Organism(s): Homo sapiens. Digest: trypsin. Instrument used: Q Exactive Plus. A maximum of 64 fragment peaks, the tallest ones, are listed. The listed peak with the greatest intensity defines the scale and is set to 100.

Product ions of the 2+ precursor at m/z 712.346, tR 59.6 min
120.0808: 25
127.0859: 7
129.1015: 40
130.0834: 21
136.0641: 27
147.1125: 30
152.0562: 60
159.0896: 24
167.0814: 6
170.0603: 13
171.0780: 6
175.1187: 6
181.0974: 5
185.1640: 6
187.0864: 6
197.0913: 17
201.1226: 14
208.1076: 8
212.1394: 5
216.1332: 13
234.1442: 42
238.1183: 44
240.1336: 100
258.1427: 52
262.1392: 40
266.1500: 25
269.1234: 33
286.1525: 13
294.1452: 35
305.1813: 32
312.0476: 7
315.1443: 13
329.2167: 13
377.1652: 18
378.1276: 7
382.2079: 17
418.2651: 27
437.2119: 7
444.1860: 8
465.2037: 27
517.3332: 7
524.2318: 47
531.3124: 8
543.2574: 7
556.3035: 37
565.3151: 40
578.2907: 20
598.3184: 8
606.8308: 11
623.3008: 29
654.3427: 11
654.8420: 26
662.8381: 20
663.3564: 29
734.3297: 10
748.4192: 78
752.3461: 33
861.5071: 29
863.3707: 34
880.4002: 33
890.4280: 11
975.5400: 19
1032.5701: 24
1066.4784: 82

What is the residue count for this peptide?
Number of residues: 14.

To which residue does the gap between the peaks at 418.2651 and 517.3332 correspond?
Subtraction gives 99.0681, which matches the residue mass of valine (V) (99.0684).

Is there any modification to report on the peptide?
Yes, the peptide bears acetylation on the N-terminus and phosphorylation on T2.

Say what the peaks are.
129.1015 y1-H2O
147.1125 y1
197.0913 b2-H3PO4
216.1332 y2-H2O
234.1442 y2
240.1336 LGS-H2O internal
258.1427 LGS internal
269.1234 PGN internal
294.1452 b3-H3PO4
305.1813 y3
382.2079 PGNL internal
418.2651 y4
465.2037 b5-H3PO4
517.3332 y5
556.3035 y12-H2O++
565.3151 y12++
578.2907 b6-H3PO4
606.8308 y13-H3PO4++
663.3564 precursor-H3PO4++
748.4192 y8
861.5071 y9
975.5400 y10
1032.5701 y11

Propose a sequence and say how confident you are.
(+42.01)-AT(+79.97)PGNLGSSVLASK, near certain

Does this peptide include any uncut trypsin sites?
No site was missed.

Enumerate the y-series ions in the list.
y1, y2, y3, y4, y5, y8, y9, y10, y11 and y12.